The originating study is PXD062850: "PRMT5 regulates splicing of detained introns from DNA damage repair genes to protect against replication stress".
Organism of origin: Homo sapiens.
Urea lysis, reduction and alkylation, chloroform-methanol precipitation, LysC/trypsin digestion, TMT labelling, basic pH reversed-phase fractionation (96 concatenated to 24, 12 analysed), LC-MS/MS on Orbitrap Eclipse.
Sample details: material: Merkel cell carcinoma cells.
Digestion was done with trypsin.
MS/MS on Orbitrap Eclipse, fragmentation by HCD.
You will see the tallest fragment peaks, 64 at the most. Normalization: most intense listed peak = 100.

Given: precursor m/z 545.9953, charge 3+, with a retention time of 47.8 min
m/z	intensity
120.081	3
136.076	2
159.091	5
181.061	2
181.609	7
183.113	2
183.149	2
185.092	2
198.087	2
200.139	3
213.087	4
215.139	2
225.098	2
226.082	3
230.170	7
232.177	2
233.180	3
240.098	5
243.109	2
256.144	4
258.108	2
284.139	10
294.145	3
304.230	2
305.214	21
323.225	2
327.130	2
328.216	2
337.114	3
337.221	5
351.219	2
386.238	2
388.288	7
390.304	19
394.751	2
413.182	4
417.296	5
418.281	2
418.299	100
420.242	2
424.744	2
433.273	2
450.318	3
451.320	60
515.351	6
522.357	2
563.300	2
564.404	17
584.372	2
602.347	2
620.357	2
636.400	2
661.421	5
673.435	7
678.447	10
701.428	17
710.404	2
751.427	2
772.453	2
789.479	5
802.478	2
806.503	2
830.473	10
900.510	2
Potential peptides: {"[+304.2071]-LPWEQNLK[+304.2071]": "99%"}
Intensity explained: 74% | Backbone bonds with an ion: 7 of 7 | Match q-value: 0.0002 | Source protein: Serine/threonine-protein kinase VRK2 (VRK2, Q86Y07) | Location: 248-255 | Protein's organism: Homo sapiens | Measured neutral mass: 1634.964 Da
Matched peaks:
120.081	3	?
136.076	2	?
159.091	5	immonium W
181.061	2	?
181.609	7	?
183.113	2	?
183.149	2	?
185.092	2	?
198.087	2	?
200.139	3	?
213.087	4	?
215.139	2	?
225.098	2	?
226.082	3	?
230.170	7	?
232.177	2	?
233.180	3	?
240.098	5	EQ-H2O internal
243.109	2	QN internal
256.144	4	PW-CO internal
258.108	2	EQ internal
284.139	10	PW internal
294.145	3	?
304.230	2	?
305.214	21	whole tag
323.225	2	?
327.130	2	?
328.216	2	?
337.114	3	?
337.221	5	?
351.219	2	?
386.238	2	?
388.288	7	?
390.304	19	a1
394.751	2	?
413.182	4	PWE internal
417.296	5	?
418.281	2	?
418.299	100	b1
420.242	2	?
424.744	2	?
433.273	2	?
450.318	3	?
451.320	60	y1
515.351	6	b2
522.357	2	?
563.300	2	?
564.404	17	y2
584.372	2	?
602.347	2	?
620.357	2	?
636.400	2	?
661.421	5	y3-NH3
673.435	7	a3
678.447	10	y3
701.428	17	b3
710.404	2	?
751.427	2	?
772.453	2	?
789.479	5	y4-NH3
802.478	2	a4
806.503	2	y4
830.473	10	b4
900.510	2	?